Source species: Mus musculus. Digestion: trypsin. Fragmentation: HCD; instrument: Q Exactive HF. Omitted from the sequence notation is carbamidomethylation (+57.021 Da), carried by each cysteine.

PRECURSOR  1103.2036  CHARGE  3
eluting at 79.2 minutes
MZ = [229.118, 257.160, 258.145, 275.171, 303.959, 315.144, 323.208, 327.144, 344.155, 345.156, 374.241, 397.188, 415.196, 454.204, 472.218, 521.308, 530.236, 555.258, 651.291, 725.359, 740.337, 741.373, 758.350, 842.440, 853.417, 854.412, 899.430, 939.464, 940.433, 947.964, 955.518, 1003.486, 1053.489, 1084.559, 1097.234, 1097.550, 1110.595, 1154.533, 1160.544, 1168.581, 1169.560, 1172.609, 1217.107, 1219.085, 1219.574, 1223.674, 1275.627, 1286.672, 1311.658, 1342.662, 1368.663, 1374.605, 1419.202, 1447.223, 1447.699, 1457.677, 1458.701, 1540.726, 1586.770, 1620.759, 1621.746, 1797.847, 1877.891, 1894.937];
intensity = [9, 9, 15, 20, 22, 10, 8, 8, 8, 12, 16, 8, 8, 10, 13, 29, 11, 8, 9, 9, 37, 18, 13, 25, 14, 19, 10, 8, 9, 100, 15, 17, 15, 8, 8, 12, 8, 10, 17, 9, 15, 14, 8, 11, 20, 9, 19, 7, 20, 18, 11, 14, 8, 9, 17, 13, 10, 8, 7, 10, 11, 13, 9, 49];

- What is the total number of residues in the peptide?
  29 residues in total.

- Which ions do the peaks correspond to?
  m/z 229.118: b2
m/z 257.160: y2-H2O
m/z 258.145: y2-NH3
m/z 275.171: y2
m/z 315.144: WQ internal
m/z 323.208: PPK internal
m/z 327.144: WGT-H2O internal
m/z 344.155: GTNA internal
m/z 345.156: WGT internal
m/z 374.241: y3
m/z 397.188: b3-H2O
m/z 415.196: b3
m/z 454.204: b4-H2O
m/z 472.218: b4
m/z 521.308: y4
m/z 555.258: b5-H2O
m/z 740.337: b7-H2O
m/z 758.350: b7
m/z 842.440: y7
m/z 853.417: b8-H2O
m/z 854.412: b8-NH3
m/z 899.430: y16²⁺
m/z 939.464: y17-NH3²⁺
m/z 947.964: y17²⁺
m/z 955.518: y8
m/z 1003.486: b18-NH3²⁺
m/z 1084.559: y9
m/z 1160.544: y20-H2O²⁺
m/z 1169.560: y20²⁺
m/z 1219.085: y21²⁺
m/z 1275.627: y22²⁺
m/z 1342.662: y12
m/z 1447.223: y26²⁺
m/z 1457.677: y13
m/z 1458.701: b26-H2O²⁺
m/z 1797.847: y16
m/z 1877.891: y17-NH3
m/z 1894.937: y17

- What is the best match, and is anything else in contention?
  - EVWGTNALVEWQPPKDDGNSEITGYFVQK (99%)

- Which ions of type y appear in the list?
  y2, y3, y4, y7, y8, y9, y12, y13, y16, y17, y20, y21, y22 and y26.

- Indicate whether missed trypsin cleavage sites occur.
  1 altogether: after K15.